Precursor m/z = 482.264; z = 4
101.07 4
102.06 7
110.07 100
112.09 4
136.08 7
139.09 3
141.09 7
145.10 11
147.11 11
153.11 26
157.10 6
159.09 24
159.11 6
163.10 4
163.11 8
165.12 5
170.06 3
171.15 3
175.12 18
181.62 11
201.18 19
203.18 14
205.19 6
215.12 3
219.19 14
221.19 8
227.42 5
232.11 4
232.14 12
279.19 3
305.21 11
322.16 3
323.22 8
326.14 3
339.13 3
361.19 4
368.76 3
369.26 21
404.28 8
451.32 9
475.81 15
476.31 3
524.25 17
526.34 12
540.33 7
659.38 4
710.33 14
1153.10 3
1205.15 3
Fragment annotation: y1 at 175.12, y2 at 232.14, y3 at 361.19, y4 at 524.25, y5 at 710.33, y7^3 at 326.14, b1^2 at 369.26, b3^2 at 475.81, b4^2 at 540.33, y2-NH3 at 215.12, Imm-E at 102.06, Imm-H at 110.07, Imm-R-NH3 at 112.09, Imm-Y at 136.08, Imm-W at 159.09, tag ion at 305.21
Peptide call: (itraq8)-K(itraq8)VNEHWYEGR 99%
Formula: C73[13C]14H132N24[15N]2O23
Calculated monoisotopic mass: 1925.0369 Da
Matched intensity: 53%
Cleavages seen: 8 of 9
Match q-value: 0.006
Stretches of unproven order: V2-N3

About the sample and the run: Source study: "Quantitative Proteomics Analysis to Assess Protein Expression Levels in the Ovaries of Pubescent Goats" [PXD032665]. The sample is from Capra hircus. Sample conditions: strain: Anhui white goat; material: ovary; itraq mix: prepubertal and pubertal ovaries. The protease used was trypsin. Instrument for these spectra: Q Exactive HF.